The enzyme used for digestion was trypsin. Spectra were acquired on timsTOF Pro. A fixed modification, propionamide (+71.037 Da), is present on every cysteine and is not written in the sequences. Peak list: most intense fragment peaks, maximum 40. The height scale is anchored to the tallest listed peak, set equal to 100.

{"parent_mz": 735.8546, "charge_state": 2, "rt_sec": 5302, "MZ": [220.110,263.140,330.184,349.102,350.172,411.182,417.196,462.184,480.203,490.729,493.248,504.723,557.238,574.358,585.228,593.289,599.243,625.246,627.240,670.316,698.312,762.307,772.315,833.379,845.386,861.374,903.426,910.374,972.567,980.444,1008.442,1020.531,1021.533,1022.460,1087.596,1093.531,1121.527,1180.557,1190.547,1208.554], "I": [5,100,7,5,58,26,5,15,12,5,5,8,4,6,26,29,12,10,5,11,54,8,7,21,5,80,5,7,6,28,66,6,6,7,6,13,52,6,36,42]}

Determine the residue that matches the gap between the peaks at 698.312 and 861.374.
The two peaks differ by 163.062; this matches tyrosine (Y), residue mass 163.063.

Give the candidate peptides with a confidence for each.
VHCCLYFISPF
Conf.: 0.99

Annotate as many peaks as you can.
263.140 y2, 349.102 CC internal, 350.172 y3, 411.182 b3, 462.184 CCL internal, 504.723 b7(2+), 585.228 b4, 599.243 HCCL internal, 625.246 CCLY internal, 670.316 a5, 698.312 b5, 833.379 a6, 861.374 b6, 980.444 a7, 1008.442 b7, 1093.531 a8, 1121.527 b8, 1180.557 a9, 1190.547 b9-H2O, 1208.554 b9

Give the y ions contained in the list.
y2 and y3.